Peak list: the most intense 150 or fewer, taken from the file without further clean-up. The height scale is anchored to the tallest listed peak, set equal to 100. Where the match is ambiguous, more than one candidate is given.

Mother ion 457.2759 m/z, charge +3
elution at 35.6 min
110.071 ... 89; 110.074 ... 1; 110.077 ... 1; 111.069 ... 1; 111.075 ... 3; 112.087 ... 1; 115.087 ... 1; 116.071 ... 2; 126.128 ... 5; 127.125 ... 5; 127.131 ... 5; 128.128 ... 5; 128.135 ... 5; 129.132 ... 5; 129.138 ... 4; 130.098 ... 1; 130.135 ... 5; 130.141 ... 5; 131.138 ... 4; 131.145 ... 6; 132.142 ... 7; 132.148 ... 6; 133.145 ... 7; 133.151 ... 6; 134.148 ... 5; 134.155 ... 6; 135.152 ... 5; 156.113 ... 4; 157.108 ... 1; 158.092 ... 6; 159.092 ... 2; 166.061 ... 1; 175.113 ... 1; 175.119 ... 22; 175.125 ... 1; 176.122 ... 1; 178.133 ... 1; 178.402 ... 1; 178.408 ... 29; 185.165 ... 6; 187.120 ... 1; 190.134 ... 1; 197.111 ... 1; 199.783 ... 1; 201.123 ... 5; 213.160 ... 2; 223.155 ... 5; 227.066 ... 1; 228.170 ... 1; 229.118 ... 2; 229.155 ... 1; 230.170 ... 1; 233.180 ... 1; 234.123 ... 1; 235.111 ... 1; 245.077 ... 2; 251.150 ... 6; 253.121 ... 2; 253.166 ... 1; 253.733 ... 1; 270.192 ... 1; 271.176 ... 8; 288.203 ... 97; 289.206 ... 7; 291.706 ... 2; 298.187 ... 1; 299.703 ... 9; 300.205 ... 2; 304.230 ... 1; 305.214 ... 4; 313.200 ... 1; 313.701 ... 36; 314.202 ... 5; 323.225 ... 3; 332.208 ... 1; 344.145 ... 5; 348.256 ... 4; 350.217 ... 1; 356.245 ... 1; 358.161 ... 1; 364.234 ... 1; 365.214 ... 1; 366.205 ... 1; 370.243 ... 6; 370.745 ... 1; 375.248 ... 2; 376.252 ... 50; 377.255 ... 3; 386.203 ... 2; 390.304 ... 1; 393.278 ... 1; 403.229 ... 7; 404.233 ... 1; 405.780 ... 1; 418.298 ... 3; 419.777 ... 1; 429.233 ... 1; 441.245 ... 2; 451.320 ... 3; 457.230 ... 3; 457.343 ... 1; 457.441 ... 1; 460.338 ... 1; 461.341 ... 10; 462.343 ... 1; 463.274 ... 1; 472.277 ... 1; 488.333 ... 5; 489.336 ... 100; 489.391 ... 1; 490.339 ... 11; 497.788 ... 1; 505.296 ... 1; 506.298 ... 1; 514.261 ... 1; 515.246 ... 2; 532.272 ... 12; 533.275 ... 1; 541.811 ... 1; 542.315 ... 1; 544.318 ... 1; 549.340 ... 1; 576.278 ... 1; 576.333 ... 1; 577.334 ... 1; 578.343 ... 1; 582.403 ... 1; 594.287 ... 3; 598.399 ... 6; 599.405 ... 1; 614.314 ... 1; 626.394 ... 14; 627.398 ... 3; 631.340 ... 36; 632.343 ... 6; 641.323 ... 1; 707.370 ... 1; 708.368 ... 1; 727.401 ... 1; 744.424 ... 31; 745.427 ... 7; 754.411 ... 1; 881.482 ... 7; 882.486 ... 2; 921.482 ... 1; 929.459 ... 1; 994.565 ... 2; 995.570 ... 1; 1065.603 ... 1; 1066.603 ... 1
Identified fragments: 175.119 y1 +R, 288.203 y2 +L, 403.229 y3 +D, 532.272 y4 +E, 631.340 y5 +V, 744.424 y6 +L, 881.482 y7 +H, 441.245 y7(2+), 994.565 y8 +L, 497.788 y8(2+), 376.252 b1 +[+304.2071]-A, 489.336 b2 +L, 626.394 b3 +H, 313.701 b3(2+), 370.243 b4(2+) +L, 419.777 b5(2+) +V, 541.811 b7(2+) +ED, 157.108 y1-H2O, 158.092 y1-NH3, 270.192 y2-H2O, 271.176 y2-NH3, 386.203 y3-NH3, 514.261 y4-H2O, 515.246 y4-NH3, 614.314 y5-NH3, 727.401 y6-NH3, 348.256 a1, 461.341 a2, 598.399 a3, 185.165 internal LV-CO, 201.123 internal VE-CO, 213.160 internal LV, 223.155 internal LH-CO, 227.066 internal ED-H2O, 229.118 internal VE, 245.077 internal ED, 251.150 internal LH, 344.145 internal VED, 350.217 internal HLV, 358.161 internal EDL, 364.234 internal LHL, 457.230 internal LVED, 110.071 H immonium, 112.087 R-NH3 immonium, 305.214 tag ion, 126.128 reporter ion, 127.125 reporter ion, 127.131 reporter ion, 128.128 reporter ion, 128.135 reporter ion, 129.132 reporter ion, 129.138 reporter ion, 130.135 reporter ion, 130.141 reporter ion, 131.138 reporter ion, 131.145 reporter ion, 132.142 reporter ion, 132.148 reporter ion, 133.145 reporter ion, 133.151 reporter ion, 134.148 reporter ion, 134.155 reporter ion, 135.152 reporter ion, 176.122 y1 isotope, 289.206 y2 isotope, 314.202 b3(2+) isotope, 370.745 b4(2+) isotope, 377.255 b1 isotope, 404.233 y3 isotope, 462.343 a2 isotope, 490.339 b2 isotope, 533.275 y4 isotope, 542.315 b7(2+) isotope, 599.405 a3 isotope, 627.398 b3 isotope, 632.343 y5 isotope, 745.427 y6 isotope, 882.486 y7 isotope, 995.570 y8 isotope
Leading candidate: [+304.2071]-ALHLVEDLR
Match confidence: 0.99
Mods: a TMTpro tag on the N-terminus
Elemental formula: C55[13C]7H105N15[15N]2O17
Calculated monoisotopic mass: 1368.8050 Da
Precursor error: +0.6 ppm
Share of listed intensity explained: 86%
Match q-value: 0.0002
Taxon: Homo sapiens
Order not shown by the fragments: none

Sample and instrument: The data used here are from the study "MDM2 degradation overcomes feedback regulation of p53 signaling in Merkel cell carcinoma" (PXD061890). The material is from Homo sapiens. Digestion protease: trypsin. Fragmentation by HCD; spectra measured on Orbitrap Fusion Lumos.